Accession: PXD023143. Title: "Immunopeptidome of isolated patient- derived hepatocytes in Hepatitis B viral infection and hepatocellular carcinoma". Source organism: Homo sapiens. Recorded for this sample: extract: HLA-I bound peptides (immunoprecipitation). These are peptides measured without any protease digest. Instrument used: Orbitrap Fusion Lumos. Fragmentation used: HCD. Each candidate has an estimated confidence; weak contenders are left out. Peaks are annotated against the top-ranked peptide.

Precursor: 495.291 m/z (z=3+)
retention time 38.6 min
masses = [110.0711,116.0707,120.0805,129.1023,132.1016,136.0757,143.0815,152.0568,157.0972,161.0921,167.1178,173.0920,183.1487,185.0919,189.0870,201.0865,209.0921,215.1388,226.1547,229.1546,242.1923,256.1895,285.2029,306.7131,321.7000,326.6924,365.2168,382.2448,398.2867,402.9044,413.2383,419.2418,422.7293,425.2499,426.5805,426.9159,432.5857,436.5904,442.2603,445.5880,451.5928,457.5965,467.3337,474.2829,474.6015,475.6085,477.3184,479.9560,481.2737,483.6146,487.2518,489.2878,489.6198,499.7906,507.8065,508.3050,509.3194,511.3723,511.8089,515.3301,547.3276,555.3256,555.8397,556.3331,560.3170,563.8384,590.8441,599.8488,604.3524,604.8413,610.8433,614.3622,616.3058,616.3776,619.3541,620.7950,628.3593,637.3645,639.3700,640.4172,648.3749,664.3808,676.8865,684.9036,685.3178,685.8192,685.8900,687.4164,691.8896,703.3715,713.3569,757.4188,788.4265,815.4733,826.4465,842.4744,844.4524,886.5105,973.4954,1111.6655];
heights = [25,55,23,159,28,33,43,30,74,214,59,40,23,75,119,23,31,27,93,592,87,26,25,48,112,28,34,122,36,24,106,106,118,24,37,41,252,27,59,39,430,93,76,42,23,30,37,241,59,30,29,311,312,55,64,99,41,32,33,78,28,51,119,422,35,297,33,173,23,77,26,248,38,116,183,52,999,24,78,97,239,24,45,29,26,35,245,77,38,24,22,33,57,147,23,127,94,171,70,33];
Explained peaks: 132.1016 y1+, 229.1546 y2+, 321.7000 y5++, 757.4188 y6+, 844.4524 y7+, 422.7293 y7++, 973.4954 y8+, 487.2518 y8++, 664.3808 y11++, 285.2029 b2+, 398.2867 b3+, 511.3723 b4+, 256.1895 b4++, 640.4172 b5+, 842.4744 b7+, 499.7906 b8++, 563.8384 b9++, 628.3593 b10++, 676.8865 b11++, 826.4465 y7-H2O+, 555.3256 b9-NH3++, 619.3541 b10-H2O++, 489.2878 prec-H2O+++, 489.6198 prec-NH3+++
Possible peptides:
- RKILESDRKEPL - almost certain, 99%
Modified residues: none; Calculated mass: 1482.8518 Da; Bonds covered: 11 of 11; Protein match: Carbamoyl-phosphate synthase [ammonia], mitochondrial (CPS1, P31327)